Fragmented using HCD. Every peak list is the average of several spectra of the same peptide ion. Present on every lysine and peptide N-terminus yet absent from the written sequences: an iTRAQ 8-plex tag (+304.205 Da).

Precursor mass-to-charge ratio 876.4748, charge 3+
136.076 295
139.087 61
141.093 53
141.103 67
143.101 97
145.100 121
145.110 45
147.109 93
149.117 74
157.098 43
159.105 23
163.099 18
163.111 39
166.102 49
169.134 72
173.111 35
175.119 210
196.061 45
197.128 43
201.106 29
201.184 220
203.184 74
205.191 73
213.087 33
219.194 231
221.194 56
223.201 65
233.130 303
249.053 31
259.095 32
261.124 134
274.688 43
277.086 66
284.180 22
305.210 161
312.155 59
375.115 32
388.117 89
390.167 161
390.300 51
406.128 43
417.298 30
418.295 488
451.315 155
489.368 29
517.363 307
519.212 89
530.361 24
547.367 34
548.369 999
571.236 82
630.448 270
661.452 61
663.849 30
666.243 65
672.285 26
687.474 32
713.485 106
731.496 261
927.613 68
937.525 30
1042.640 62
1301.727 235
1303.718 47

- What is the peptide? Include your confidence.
  LVITPVDGSDPYEEM(ox)IPK
Confidence in the match: firm, 99%
Next best: none

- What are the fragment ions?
  136.076: immonium Y
169.134: internal-PV-CO
197.128: internal-PV
213.087: internal-DP
233.130: internal-PY-CO
259.095: internal-EE
261.124: internal-PY
274.688: y2(2+)
277.086: internal-EM(ox)
305.210: cleaved tag
312.155: internal-PVD
375.115: internal-DGSD
388.117: internal-EEM(ox)-H2O
390.167: internal-PYE
390.300: a1
406.128: internal-EEM(ox)
418.295: b1
451.315: y1
489.368: a2
517.363: b2
519.212: internal-PYEE
530.361: y2-H2O
548.369: y2
571.236: internal-PVDGSD
630.448: b3
661.452: y3
663.849: y8(2+)
666.243: internal-PYEEM(ox)
713.485: b4-H2O
731.496: b4
927.613: b6
937.525: y5
1042.640: b7
1301.727: b10

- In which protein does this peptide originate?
  DNA-directed RNA polymerase subunit beta' (rpoC, P0A8T7), residues 1175 to 1192.